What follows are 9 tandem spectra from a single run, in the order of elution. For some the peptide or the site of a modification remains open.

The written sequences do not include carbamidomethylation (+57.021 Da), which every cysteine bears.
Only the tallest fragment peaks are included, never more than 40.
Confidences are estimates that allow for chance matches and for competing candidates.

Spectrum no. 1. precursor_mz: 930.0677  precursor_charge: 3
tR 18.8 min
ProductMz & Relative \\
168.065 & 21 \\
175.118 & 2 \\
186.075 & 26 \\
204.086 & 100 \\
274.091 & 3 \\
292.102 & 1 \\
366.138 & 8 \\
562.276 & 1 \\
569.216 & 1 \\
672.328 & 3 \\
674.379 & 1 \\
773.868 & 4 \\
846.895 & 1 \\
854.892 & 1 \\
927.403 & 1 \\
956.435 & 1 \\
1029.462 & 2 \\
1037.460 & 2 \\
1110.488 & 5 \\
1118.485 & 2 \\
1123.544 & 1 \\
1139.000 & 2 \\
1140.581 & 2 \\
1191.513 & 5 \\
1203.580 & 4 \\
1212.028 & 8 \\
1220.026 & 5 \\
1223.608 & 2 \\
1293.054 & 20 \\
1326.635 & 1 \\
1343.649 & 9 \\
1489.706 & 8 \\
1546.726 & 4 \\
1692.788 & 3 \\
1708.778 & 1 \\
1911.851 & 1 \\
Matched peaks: 175.118 is y1 +R | 674.379 is y6 | 168.065 is HexNAc-2H2O oxonium | 186.075 is HexNAc-H2O oxonium | 204.086 is HexNAc oxonium | 366.138 is HexHexNAc oxonium | 672.328 is Y1++ | 773.868 is Y2++ | 846.895 is Y2+Fuc++ | 854.892 is Y3++ | 1140.581 is Y0 | 1343.649 is Y1 | 1489.706 is Y1+Fuc | 1546.726 is Y2 | 1692.788 is Y2+Fuc | 1708.778 is Y3
Ranked matches:
1) NNHTASILDR with an N-glycan of about 1648 Da, composition not settled (confidence 90%)

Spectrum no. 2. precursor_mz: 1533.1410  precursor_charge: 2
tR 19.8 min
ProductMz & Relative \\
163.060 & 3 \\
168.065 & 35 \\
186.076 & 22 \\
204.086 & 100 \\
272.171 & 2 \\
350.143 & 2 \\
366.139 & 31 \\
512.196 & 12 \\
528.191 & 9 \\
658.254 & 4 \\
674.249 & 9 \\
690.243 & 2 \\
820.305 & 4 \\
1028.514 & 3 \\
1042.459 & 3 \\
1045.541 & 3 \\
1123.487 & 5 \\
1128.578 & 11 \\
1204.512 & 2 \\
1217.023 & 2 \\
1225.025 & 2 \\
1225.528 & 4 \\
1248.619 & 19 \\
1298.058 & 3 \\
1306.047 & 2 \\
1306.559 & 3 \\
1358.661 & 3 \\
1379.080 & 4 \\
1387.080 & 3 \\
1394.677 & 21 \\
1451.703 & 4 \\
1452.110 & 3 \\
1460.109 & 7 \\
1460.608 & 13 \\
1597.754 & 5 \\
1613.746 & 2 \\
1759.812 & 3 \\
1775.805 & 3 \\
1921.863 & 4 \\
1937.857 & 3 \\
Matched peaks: no ion series assigned
Ranked matches: no confident match

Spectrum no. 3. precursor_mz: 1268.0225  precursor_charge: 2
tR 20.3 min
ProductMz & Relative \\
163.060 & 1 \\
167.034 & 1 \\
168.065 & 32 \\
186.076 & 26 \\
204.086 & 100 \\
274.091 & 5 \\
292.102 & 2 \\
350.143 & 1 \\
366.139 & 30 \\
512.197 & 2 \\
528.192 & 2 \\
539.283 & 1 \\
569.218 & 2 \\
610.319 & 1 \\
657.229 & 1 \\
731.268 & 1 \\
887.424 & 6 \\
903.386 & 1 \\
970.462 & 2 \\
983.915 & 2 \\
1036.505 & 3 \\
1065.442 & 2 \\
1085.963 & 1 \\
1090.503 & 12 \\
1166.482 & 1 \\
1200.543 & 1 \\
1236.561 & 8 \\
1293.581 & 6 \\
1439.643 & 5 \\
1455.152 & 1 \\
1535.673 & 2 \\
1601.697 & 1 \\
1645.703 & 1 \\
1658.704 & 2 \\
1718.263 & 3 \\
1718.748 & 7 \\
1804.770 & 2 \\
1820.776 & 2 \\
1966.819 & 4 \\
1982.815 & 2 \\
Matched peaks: 539.283 is y5 | 610.319 is y6 +A | 168.065 is HexNAc-2H2O oxonium | 186.076 is HexNAc-H2O oxonium | 204.086 is HexNAc oxonium | 366.139 is HexHexNAc oxonium | 512.197 is HexHexNAcFuc oxonium | 528.192 is Hex2HexNAc oxonium | 887.424 is Y0 | 1090.503 is Y1 | 1236.561 is Y1+Fuc | 1293.581 is Y2 | 1439.643 is Y2+Fuc
Ranked matches:
1) YNASSFAK carrying about 1648 Da of N-glycan of unsettled composition (confidence 90%)

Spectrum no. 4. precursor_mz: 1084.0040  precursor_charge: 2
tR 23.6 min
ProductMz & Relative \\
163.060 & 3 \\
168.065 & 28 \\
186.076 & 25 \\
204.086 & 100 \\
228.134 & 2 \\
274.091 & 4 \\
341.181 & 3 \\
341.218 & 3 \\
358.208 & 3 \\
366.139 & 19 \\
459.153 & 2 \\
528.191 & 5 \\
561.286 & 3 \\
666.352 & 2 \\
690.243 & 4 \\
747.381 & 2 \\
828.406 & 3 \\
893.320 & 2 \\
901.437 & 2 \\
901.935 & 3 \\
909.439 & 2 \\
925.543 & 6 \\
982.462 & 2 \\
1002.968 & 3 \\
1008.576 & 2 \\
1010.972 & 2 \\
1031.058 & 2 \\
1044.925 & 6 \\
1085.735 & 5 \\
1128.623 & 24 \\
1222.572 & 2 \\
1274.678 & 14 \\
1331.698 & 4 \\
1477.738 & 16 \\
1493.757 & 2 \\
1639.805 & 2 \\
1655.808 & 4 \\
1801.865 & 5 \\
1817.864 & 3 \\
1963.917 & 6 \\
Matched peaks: 358.208 is y3 +PNK | 341.218 is b3 +LLN | 341.181 is y3-NH3 | 168.065 is HexNAc-2H2O oxonium | 186.076 is HexNAc-H2O oxonium | 204.086 is HexNAc oxonium | 366.139 is HexHexNAc oxonium | 528.191 is Hex2HexNAc oxonium | 666.352 is Y2++ | 747.381 is Y3++ | 828.406 is Y4++ | 909.439 is Y5++ | 925.543 is Y0 | 1128.623 is Y1 | 1274.678 is Y1+Fuc | 1331.698 is Y2 | 1477.738 is Y2+Fuc | 1493.757 is Y3 | 1655.808 is Y4 | 1817.864 is Y5 | 228.134 is int. LN
Ranked matches:
1) LLNINPNK plus an N-glycan near 1241 Da; its composition is open (confidence 90%)

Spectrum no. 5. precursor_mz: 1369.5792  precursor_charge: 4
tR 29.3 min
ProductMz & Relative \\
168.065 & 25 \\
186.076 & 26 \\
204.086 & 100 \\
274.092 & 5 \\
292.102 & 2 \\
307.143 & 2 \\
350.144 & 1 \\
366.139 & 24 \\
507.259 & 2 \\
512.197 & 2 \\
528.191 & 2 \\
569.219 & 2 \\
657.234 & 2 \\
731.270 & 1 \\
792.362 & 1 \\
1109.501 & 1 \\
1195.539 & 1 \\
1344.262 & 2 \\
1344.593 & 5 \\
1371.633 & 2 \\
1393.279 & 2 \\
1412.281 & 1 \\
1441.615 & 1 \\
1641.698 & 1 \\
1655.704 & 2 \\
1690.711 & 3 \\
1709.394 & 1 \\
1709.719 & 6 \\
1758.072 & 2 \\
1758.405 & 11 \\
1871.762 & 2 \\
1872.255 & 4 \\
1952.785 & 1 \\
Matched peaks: no ion series assigned
Ranked matches: no peptide assigned

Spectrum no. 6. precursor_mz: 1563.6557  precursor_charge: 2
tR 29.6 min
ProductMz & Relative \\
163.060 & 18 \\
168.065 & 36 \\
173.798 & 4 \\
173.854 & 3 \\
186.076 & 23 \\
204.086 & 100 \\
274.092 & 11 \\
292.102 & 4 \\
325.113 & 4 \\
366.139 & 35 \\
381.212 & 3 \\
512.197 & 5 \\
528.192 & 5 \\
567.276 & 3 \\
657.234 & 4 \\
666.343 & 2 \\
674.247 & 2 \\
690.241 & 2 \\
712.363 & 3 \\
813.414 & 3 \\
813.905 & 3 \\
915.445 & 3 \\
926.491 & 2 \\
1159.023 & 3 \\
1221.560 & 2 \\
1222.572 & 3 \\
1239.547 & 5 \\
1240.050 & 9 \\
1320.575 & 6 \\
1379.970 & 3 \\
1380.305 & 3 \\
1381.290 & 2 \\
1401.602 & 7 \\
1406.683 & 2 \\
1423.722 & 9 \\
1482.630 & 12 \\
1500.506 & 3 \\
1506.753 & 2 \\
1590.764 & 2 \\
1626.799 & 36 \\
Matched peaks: 381.212 is y3 +AYK | 567.276 is y5 +AD | 666.343 is y6 +V | 813.414 is y7 +F | 926.491 is y8 +L | 168.065 is HexNAc-2H2O oxonium | 186.076 is HexNAc-H2O oxonium | 204.086 is HexNAc oxonium | 366.139 is HexHexNAc oxonium | 528.192 is Hex2HexNAc oxonium | 712.363 is Y0++ | 813.905 is Y1++ | 915.445 is Y2++ | 1423.722 is Y0 | 1626.799 is Y1
Ranked matches:
1) AGPNGTLFVADAYK carrying about 1703 Da of N-glycan of unsettled composition (confidence 90%)

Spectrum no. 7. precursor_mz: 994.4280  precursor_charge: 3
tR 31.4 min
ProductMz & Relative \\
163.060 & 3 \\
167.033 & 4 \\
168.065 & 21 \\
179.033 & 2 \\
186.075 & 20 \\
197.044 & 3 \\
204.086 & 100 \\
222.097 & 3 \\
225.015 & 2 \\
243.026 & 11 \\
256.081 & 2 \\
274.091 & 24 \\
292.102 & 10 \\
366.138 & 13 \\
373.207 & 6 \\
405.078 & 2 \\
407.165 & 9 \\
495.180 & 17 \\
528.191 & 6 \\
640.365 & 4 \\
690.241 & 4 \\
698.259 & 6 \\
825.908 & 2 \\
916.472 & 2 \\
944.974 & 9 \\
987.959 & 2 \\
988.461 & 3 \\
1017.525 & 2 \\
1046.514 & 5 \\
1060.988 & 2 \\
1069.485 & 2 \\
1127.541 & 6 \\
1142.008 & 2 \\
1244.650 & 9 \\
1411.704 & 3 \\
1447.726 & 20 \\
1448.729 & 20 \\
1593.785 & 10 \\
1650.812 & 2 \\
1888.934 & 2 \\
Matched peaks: 373.207 is y3 +PEK | 640.365 is y6 +GPL | 916.472 is y8 +FE | 1017.525 is y9 +T | 168.065 is HexNAc-2H2O oxonium | 186.075 is HexNAc-H2O oxonium | 204.086 is HexNAc oxonium | 274.091 is NeuAc-H2O oxonium | 292.102 is NeuAc oxonium | 366.138 is HexHexNAc oxonium | 528.191 is Hex2HexNAc oxonium | 825.908 is Y2++ | 987.959 is Y4++ | 1244.650 is Y0 | 1447.726 is Y1 | 1593.785 is Y1+Fuc | 1650.812 is Y2 | 988.461 is Y4++ iso1 | 1448.729 is Y1 iso1
Ranked matches:
1) N[Glycan:HexNAc4Hex3Fuc1NeuAc1]LTFEGPLPEK isolated at M+1 (confidence 90%)
Molecular formula: C124H198N18O65 | Share of listed intensity explained: 74% | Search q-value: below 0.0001

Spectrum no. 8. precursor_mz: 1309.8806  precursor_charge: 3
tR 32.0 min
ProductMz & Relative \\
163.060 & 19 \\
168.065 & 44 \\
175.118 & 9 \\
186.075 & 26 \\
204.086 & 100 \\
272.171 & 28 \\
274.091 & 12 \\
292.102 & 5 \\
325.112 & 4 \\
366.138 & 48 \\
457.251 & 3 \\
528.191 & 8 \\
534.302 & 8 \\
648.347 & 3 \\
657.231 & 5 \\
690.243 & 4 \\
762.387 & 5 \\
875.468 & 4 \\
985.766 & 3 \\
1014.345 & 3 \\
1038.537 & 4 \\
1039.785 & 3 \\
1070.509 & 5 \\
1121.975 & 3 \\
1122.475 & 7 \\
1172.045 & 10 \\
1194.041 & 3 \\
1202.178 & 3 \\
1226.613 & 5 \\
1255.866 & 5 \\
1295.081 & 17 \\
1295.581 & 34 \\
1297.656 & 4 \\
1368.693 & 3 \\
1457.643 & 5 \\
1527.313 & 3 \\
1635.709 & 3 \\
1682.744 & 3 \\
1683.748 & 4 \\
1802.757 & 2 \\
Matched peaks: no ion series assigned
Ranked matches: no peptide assigned

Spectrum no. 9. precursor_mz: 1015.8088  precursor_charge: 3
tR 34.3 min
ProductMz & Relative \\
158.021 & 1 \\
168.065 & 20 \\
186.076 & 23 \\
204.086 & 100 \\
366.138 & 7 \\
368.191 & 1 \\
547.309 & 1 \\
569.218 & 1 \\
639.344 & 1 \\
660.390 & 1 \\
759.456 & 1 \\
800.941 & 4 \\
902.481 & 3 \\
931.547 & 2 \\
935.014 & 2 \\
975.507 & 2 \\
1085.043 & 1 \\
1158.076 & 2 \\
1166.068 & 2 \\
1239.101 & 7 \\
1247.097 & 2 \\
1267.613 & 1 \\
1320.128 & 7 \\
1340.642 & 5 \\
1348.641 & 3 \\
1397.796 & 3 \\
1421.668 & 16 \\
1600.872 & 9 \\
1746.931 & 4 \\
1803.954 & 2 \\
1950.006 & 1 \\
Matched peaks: 547.309 is y5 | 660.390 is y6 +L | 759.456 is y7 +V | 931.547 is y9 +TA | 368.191 is b4 | 639.344 is b7 +VTA | 168.065 is HexNAc-2H2O oxonium | 186.076 is HexNAc-H2O oxonium | 204.086 is HexNAc oxonium | 366.138 is HexHexNAc oxonium | 800.941 is Y1++ | 902.481 is Y2++ | 975.507 is Y2+Fuc++ | 1397.796 is Y0 | 1600.872 is Y1 | 1746.931 is Y1+Fuc | 1803.954 is Y2 | 1950.006 is Y2+Fuc
Ranked matches:
1) VPGN[Glycan:HexNAc5Hex3Fuc1]VTAVLGETLK (confidence 90%)
Molecular formula: C126H213N21O64 | Share of listed intensity explained: 79% | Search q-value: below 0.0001

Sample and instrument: Proteins digested either in solution (ISD) or by protein aggregation capture (PAC); optional plasma pretreatments coded SMSC and RPR; LC-MS/MS proteomics. The proteins were cleaved with trypsin. Spectra were acquired by HCD fragmentation.